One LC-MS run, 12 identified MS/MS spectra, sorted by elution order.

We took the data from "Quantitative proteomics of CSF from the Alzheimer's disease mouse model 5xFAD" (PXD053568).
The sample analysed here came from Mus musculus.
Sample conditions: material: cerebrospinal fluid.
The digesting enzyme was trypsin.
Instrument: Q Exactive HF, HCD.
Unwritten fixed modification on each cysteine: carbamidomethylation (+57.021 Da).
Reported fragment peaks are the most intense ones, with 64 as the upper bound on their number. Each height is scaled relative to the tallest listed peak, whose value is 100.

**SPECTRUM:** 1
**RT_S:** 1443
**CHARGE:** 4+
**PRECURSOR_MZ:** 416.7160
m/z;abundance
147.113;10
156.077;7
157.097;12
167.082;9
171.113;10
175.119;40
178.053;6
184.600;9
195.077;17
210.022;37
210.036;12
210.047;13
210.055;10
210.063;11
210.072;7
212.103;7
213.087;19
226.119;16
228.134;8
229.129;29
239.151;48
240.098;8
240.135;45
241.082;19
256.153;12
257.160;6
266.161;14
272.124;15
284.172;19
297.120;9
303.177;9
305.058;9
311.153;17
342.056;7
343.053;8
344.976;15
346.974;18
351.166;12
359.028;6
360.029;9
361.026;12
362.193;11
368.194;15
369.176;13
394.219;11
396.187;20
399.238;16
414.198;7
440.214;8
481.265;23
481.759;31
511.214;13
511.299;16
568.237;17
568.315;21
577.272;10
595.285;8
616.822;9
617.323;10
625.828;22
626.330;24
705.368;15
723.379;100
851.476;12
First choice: QEGVDGVQKPDVQHK (prob. 99%)
Bond coverage: 8 of 14 | From protein: Alpha-1B-glycoprotein (A1bg, Q19LI2) | Location: 166-180 | Species: Mus musculus | Residues whose order the peaks leave open: Q1-V4, G6-Q8, V12-Q13
Peak labels:
m/z 147.113: y1
m/z 157.097: GV internal
m/z 213.087: PD internal
m/z 228.134: VQ internal
m/z 240.098: b2-H2O
m/z 241.082: b2-NH3
m/z 256.153: y4^2
m/z 257.160: QK internal
m/z 266.161: y2-H2O
m/z 272.124: GVD internal
m/z 284.172: y2
m/z 297.120: b3-H2O
m/z 362.193: y6^2
m/z 394.219: y3-H2O
m/z 396.187: b4-H2O
m/z 414.198: b4
m/z 440.214: PDVQ internal
m/z 481.265: y8-H2O^2
m/z 481.759: y8-NH3^2
m/z 511.214: b5-H2O
m/z 511.299: y4
m/z 568.237: b6-H2O
m/z 568.315: y10^2
m/z 577.272: PDVQH internal
m/z 616.822: y11-H2O^2
m/z 617.323: y11-H2O^2 isotope
m/z 625.828: y11^2
m/z 626.330: y5
m/z 705.368: y6-H2O
m/z 723.379: y6
m/z 851.476: y7

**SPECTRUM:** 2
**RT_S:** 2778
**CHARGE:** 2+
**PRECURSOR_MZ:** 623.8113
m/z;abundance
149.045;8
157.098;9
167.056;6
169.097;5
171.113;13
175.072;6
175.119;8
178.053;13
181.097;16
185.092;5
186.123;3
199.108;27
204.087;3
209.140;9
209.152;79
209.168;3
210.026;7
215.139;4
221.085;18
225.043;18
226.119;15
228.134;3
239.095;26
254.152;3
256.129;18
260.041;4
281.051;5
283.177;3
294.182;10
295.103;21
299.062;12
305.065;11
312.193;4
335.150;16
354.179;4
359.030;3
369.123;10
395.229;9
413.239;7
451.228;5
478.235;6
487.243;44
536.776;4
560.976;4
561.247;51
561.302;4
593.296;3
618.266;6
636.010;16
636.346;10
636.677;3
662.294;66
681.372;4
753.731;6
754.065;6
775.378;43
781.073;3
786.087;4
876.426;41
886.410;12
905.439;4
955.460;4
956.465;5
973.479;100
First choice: SSVPTITPECR (prob. 99%)
Bond coverage: 8 of 10 | From protein: Secretogranin-1 (Chgb, P16014) | Location: 48-58 | Species: Mus musculus | Residues whose order the peaks leave open: P8-E9
Peak labels:
m/z 171.113: PT-CO internal
m/z 175.072: b2
m/z 175.119: y1
m/z 181.097: PT-H2O internal
m/z 199.108: PT internal
m/z 215.139: TI internal
m/z 256.129: b3-H2O
m/z 294.182: PTI-H2O internal
m/z 312.193: PTI internal
m/z 335.150: y2
m/z 413.239: PTIT internal
m/z 478.235: y8-H2O^2
m/z 487.243: y8^2
m/z 536.776: y9^2
m/z 561.247: y4
m/z 662.294: y5
m/z 775.378: y6
m/z 876.426: y7
m/z 955.460: y8-H2O
m/z 956.465: y8-H2O isotope
m/z 973.479: y8

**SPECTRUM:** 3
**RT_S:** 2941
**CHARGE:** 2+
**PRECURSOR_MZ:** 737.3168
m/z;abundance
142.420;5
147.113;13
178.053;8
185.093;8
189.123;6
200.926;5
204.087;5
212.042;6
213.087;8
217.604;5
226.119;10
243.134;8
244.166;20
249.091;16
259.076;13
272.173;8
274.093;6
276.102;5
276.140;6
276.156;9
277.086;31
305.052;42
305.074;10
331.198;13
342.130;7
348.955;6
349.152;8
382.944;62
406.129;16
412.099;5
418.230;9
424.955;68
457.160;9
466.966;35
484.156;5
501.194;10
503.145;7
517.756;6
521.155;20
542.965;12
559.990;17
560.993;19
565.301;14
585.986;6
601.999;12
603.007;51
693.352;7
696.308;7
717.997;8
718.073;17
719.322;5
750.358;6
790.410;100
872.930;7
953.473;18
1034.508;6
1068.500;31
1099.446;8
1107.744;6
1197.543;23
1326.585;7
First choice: M[Oxidation]EEDYPQFSSPK (prob. 99%)
Bond coverage: 11 of 11 | From protein: Alpha-2-antiplasmin (Serpinf2, Q61247) | Location: 480-491 | Species: Mus musculus | Residues whose order the peaks leave open: none
Peak labels:
m/z 147.113: y1
m/z 213.087: b2-CH4SO
m/z 244.166: y2
m/z 249.091: a2
m/z 259.076: b2-H2O
m/z 277.086: b2
m/z 331.198: y3
m/z 342.130: b3-CH4SO
m/z 406.129: b3
m/z 418.230: y4
m/z 457.160: b4-CH4SO
m/z 503.145: b4-H2O
m/z 521.155: b4
m/z 565.301: y5
m/z 693.352: y6
m/z 790.410: y7
m/z 953.473: y8
m/z 1068.500: y9
m/z 1197.543: y10
m/z 1326.585: y11

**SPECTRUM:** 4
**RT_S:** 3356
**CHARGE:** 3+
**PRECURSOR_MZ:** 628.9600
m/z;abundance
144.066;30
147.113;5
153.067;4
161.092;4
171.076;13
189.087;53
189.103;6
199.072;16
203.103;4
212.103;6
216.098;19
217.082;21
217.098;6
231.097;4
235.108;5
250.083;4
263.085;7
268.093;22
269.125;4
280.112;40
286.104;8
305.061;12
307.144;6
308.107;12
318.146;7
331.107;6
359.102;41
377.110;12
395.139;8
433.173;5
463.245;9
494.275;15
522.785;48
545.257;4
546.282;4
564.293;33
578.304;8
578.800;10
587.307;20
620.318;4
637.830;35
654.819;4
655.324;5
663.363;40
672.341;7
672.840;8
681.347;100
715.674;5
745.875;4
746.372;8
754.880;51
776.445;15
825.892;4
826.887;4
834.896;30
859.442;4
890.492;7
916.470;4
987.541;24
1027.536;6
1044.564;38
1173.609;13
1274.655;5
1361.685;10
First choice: DTCFSTEGPNLVTRCK (prob. 99%)
Bond coverage: 14 of 15 | From protein: Albumin (Alb, P07724) | Location: 589-604 | Species: Mus musculus | Residues whose order the peaks leave open: D1-T2
Peak labels:
m/z 147.113: y1
m/z 189.087: a2
m/z 199.072: b2-H2O
m/z 203.103: TE-CO internal
m/z 212.103: PN internal
m/z 217.082: b2
m/z 217.098: FS-H2O internal
m/z 231.097: TE internal
m/z 235.108: FS internal
m/z 269.125: GPN internal
m/z 280.112: CF-CO internal
m/z 307.144: y2
m/z 308.107: CF internal
m/z 359.102: b3-H2O
m/z 377.110: b3
m/z 395.139: CFS internal
m/z 463.245: y3
m/z 494.275: y8^2
m/z 522.785: y9^2
m/z 546.282: y4-H2O
m/z 564.293: y4
m/z 578.304: y10-H2O^2
m/z 578.800: y10-H2O^2 isotope
m/z 587.307: y10^2
m/z 637.830: y11^2
m/z 663.363: y5
m/z 672.341: y12-H2O^2
m/z 672.840: y12-NH3^2
m/z 681.347: y12^2
m/z 745.875: y13-H2O^2
m/z 746.372: y13-NH3^2
m/z 754.880: y13^2
m/z 776.445: y6
m/z 825.892: y14-H2O^2
m/z 834.896: y14^2
m/z 890.492: y7
m/z 987.541: y8
m/z 1027.536: y9-NH3
m/z 1044.564: y9
m/z 1173.609: y10
m/z 1274.655: y11
m/z 1361.685: y12

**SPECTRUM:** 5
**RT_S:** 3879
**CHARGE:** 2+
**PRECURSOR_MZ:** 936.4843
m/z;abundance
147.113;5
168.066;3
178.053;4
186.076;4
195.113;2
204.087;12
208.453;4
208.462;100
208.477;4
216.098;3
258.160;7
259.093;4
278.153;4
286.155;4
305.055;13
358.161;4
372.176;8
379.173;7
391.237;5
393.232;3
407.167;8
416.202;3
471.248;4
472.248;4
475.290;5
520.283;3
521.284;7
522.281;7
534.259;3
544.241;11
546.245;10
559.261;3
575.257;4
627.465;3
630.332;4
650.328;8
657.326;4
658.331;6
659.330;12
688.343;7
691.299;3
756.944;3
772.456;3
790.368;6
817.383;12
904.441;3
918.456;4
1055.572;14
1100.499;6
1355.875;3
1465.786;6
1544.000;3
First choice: [Gln->pyro-Glu]-QASHPALEPGEPTVLSQK (prob. 90%)
Bond coverage: 7 of 17 | From protein: Protein HEG homolog 1 (Heg1, E9Q7X6) | Location: 234-251 | Species: Mus musculus | Residues whose order the peaks leave open: Q1-H4, P5-A6, P9-E11, P12-V14, L15-Q17
Peak labels:
m/z 147.113: y1
m/z 379.173: a4
m/z 407.167: b4
m/z 471.248: y9-NH3^2
m/z 475.290: y4
m/z 575.257: b6
m/z 688.343: b7
m/z 772.456: y7
m/z 817.383: b8
m/z 1055.572: y10
m/z 1100.499: b11
m/z 1465.786: y14

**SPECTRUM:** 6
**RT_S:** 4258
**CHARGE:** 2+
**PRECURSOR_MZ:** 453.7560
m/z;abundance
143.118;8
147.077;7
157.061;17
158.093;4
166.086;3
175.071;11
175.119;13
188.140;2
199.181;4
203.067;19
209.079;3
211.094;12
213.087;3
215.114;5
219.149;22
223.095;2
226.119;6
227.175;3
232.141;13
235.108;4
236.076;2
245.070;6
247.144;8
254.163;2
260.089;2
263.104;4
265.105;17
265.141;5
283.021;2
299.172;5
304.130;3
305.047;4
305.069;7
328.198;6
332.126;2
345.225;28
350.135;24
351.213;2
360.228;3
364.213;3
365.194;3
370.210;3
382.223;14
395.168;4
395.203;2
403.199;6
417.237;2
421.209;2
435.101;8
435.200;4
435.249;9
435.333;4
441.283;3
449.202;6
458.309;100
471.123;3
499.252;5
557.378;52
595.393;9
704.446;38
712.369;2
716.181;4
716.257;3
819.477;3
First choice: SDFVILGR (prob. 99%)
Bond coverage: 7 of 7 | From protein: WAP, Kazal, immunoglobulin, Kunitz and NTR domain-containing protein 2 (Wfikkn2, Q7TQN3) | Location: 456-463 | Species: Mus musculus | Residues whose order the peaks leave open: none
Peak labels:
m/z 158.093: y1-NH3
m/z 175.071: a2
m/z 175.119: y1
m/z 199.181: IL-CO internal
m/z 203.067: b2
m/z 215.114: y2-NH3
m/z 219.149: FV-CO internal
m/z 227.175: IL internal
m/z 232.141: y2
m/z 235.108: DF-CO internal
m/z 247.144: FV internal
m/z 263.104: DF internal
m/z 328.198: y3-NH3
m/z 332.126: b3-H2O
m/z 345.225: y3
m/z 350.135: b3
m/z 360.228: FVI internal
m/z 421.209: a4
m/z 441.283: y4-NH3
m/z 449.202: b4
m/z 458.309: y4
m/z 557.378: y5
m/z 704.446: y6
m/z 819.477: y7

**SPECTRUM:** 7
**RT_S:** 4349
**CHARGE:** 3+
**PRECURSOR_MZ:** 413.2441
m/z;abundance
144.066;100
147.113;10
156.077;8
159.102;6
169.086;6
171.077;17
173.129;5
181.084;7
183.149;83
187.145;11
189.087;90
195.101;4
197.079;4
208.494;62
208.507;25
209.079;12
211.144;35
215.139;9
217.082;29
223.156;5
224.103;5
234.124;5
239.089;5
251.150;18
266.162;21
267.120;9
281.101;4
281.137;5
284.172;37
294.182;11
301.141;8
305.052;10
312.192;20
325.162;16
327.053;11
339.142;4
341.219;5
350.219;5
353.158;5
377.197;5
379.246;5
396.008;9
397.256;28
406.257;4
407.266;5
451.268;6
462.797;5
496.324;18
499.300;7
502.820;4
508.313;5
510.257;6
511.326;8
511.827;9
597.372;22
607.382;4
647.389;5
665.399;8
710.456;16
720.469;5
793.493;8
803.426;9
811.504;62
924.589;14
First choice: DTPLTLTVLHK (prob. 99%)
Bond coverage: 9 of 10 | From protein: Corticosteroid-binding globulin (Serpina6, Q06770) | Location: 330-340 | Species: Mus musculus | Residues whose order the peaks leave open: D1-T2
Peak labels:
m/z 147.113: y1
m/z 189.087: a2
m/z 217.082: b2
m/z 266.162: y2-H2O
m/z 284.172: y2
m/z 294.182: TPL-H2O internal
m/z 312.192: TPL internal
m/z 341.219: y9^3
m/z 350.219: VLH internal
m/z 379.246: y3-H2O
m/z 397.256: y3
m/z 406.257: y7^2
m/z 451.268: TVLH internal
m/z 462.797: y8^2
m/z 496.324: y4
m/z 510.257: b5-H2O
m/z 511.326: y9^2
m/z 511.827: y9^2 isotope
m/z 597.372: y5
m/z 710.456: y6
m/z 793.493: y7-H2O
m/z 811.504: y7
m/z 924.589: y8

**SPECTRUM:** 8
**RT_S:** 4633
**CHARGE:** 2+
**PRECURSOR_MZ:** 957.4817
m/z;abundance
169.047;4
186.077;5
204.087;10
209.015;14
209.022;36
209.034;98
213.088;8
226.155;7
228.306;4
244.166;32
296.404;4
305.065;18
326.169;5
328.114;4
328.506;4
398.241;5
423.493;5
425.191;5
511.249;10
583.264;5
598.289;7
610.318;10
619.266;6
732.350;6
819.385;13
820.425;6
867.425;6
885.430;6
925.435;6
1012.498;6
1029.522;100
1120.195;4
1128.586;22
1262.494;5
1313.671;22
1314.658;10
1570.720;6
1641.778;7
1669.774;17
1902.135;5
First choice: TSSPDLGQVPLSLDDNQK (prob. 90%)
Bond coverage: 6 of 17 | From protein: Coagulation factor V (F5, O88783) | Location: 1247-1264 | Species: Mus musculus | Residues whose order the peaks leave open: T1-L6, G7-Q8, P10-L11, D14-K18
Peak labels:
m/z 326.169: PDL internal
m/z 398.241: LGQV internal
m/z 511.249: PDLGQ internal
m/z 583.264: b6-H2O
m/z 610.318: PDLGQV internal
m/z 619.266: y5
m/z 732.350: y6
m/z 819.385: y7
m/z 867.425: b9-H2O
m/z 885.430: b9
m/z 1012.498: y9-NH3
m/z 1029.522: y9
m/z 1128.586: y10
m/z 1313.671: y12

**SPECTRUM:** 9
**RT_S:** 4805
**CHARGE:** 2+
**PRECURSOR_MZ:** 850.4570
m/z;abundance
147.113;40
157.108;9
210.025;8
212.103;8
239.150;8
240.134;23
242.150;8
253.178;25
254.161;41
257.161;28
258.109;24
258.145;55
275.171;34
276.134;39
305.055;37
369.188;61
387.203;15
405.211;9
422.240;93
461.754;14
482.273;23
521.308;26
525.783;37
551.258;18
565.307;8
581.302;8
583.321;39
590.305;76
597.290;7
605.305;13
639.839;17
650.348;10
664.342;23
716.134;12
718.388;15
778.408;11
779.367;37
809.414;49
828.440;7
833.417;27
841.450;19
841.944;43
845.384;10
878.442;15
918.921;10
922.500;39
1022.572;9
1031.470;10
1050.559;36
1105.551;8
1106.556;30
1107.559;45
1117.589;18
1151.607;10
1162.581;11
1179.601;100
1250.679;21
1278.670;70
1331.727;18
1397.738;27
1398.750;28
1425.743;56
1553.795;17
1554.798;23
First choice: RPDITPELQEVFQK (prob. 99%)
Bond coverage: 11 of 13 | From protein: Alpha-1-acid glycoprotein (Orm1, Q91X23) | Location: 149-162 | Species: Mus musculus | Residues whose order the peaks leave open: R1-P2, P6-E7
Peak labels:
m/z 147.113: y1
m/z 242.150: LQ internal
m/z 254.161: b2
m/z 257.161: y2-H2O
m/z 258.109: QE internal
m/z 258.145: y2-NH3
m/z 275.171: y2
m/z 276.134: FQ internal
m/z 369.188: b3
m/z 405.211: b7^2
m/z 422.240: y3
m/z 461.754: b8^2
m/z 482.273: b4
m/z 521.308: y4
m/z 525.783: b9^2
m/z 565.307: b5-H2O
m/z 581.302: b10-H2O^2
m/z 583.321: b5
m/z 590.305: b10^2
m/z 597.290: PELQE internal
m/z 639.839: b11^2
m/z 650.348: y5
m/z 778.408: y6
m/z 809.414: b7
m/z 841.450: prec-H2O^2
m/z 841.944: prec-NH3^2
m/z 922.500: b8
m/z 1050.559: b9
m/z 1117.589: y9
m/z 1151.607: a10
m/z 1162.581: b10-NH3
m/z 1179.601: b10
m/z 1250.679: a11
m/z 1278.670: b11
m/z 1331.727: y11
m/z 1397.738: a12
m/z 1398.750: a12 isotope
m/z 1425.743: b12
m/z 1553.795: b13
m/z 1554.798: b13 isotope

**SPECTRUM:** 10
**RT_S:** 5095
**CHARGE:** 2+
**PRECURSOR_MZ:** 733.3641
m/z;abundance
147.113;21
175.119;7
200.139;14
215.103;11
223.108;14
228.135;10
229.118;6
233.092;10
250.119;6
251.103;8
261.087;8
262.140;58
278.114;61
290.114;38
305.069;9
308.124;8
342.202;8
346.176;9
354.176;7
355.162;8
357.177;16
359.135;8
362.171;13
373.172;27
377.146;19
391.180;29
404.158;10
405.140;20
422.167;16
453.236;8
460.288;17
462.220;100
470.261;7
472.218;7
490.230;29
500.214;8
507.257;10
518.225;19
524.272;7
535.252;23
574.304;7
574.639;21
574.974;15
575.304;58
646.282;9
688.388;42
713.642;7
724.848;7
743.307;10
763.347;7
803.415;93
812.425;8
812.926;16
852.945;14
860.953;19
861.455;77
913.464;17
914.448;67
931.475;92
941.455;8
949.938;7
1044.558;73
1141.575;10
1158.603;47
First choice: GSYNLQDLLAEDK (prob. 99%)
Bond coverage: 10 of 12 | From protein: Angiotensinogen (Agt, P11859) | Location: 379-391 | Species: Mus musculus | Residues whose order the peaks leave open: G1-Y3
Peak labels:
m/z 147.113: y1
m/z 200.139: NL-CO internal
m/z 223.108: SY-CO internal
m/z 228.135: NL internal
m/z 229.118: DL internal
m/z 233.092: SY-H2O internal
m/z 250.119: YN-CO internal
m/z 251.103: SY internal
m/z 262.140: y2
m/z 278.114: YN internal
m/z 290.114: b3-H2O
m/z 308.124: b3
m/z 342.202: DLL internal
m/z 357.177: LQD internal
m/z 373.172: y3-H2O
m/z 391.180: y3
m/z 404.158: b4-H2O
m/z 405.140: b4-NH3
m/z 422.167: b4
m/z 462.220: y4
m/z 470.261: LQDL internal
m/z 507.257: a5
m/z 518.225: b5-NH3
m/z 535.252: b5
m/z 575.304: y5
m/z 646.282: b6-NH3
m/z 688.388: y6
m/z 724.848: prec-NH3^2
m/z 803.415: y7
m/z 913.464: y8-H2O
m/z 914.448: y8-NH3
m/z 931.475: y8
m/z 1044.558: y9
m/z 1141.575: y10-NH3
m/z 1158.603: y10

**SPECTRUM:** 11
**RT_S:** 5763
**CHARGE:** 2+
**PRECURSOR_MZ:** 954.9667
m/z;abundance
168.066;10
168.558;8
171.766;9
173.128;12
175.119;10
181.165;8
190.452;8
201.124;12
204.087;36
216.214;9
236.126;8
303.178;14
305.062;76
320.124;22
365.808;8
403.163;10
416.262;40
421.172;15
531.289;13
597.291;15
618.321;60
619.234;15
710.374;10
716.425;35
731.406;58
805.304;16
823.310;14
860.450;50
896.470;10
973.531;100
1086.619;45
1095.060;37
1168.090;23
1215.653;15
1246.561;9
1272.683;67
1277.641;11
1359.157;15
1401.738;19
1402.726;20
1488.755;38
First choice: DGFTSEGEILEISDIQR (prob. 99%)
Bond coverage: 13 of 16 | From protein: IgLON family member 5 (Iglon5, Q8HW98) | Location: 171-187 | Species: Mus musculus | Residues whose order the peaks leave open: D1-F3, S5-E6
Peak labels:
m/z 173.128: IS-CO internal
m/z 175.119: y1
m/z 201.124: IS internal
m/z 303.178: y2
m/z 320.124: b3
m/z 403.163: b4-H2O
m/z 416.262: y3
m/z 421.172: b4
m/z 531.289: y4
m/z 618.321: y5
m/z 619.234: b6-H2O
m/z 731.406: y6
m/z 805.304: b8-H2O
m/z 823.310: b8
m/z 860.450: y7
m/z 973.531: y8
m/z 1086.619: y9
m/z 1215.653: y10
m/z 1272.683: y11
m/z 1488.755: y13

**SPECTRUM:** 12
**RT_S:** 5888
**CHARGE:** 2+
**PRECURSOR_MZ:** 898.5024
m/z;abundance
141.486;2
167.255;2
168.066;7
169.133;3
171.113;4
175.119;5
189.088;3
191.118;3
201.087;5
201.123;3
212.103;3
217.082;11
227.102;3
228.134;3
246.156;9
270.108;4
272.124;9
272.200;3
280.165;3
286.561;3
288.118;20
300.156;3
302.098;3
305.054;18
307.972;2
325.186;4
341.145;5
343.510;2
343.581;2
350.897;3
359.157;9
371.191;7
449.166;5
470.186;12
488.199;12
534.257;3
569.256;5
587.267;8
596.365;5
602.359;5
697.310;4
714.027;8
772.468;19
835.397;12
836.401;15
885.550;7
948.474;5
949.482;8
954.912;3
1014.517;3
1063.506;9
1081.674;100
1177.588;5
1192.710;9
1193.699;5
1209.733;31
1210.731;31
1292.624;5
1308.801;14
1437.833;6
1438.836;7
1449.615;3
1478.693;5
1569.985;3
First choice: SEAAEVQPVIGISQLVR (prob. 99%)
Bond coverage: 10 of 16 | From protein: Phosphoinositide-3-kinase-interacting protein 1 (Pik3ip1, Q7TMJ8) | Location: 142-158 | Species: Mus musculus | Residues whose order the peaks leave open: S1-E2, P8-V9, G11-I12, S13-V16
Peak labels:
m/z 171.113: IG internal
m/z 175.119: y1
m/z 189.088: a2
m/z 201.087: EA internal
m/z 201.123: IS internal
m/z 217.082: b2
m/z 228.134: VQ internal
m/z 270.108: b3-H2O
m/z 272.124: EAA internal
m/z 288.118: b3
m/z 300.156: AEV internal
m/z 325.186: VQP internal
m/z 341.145: b4-H2O
m/z 359.157: b4
m/z 371.191: AAEV internal
m/z 470.186: b5-H2O
m/z 488.199: b5
m/z 569.256: b6-H2O
m/z 587.267: b6
m/z 596.365: y11-H2O^2
m/z 602.359: y5
m/z 697.310: b7-H2O
m/z 772.468: y7
m/z 885.550: y8
m/z 1081.674: y10
m/z 1192.710: y11-NH3
m/z 1209.733: y11
m/z 1210.731: y11 isotope
m/z 1308.801: y12
m/z 1437.833: y13
m/z 1438.836: y13 isotope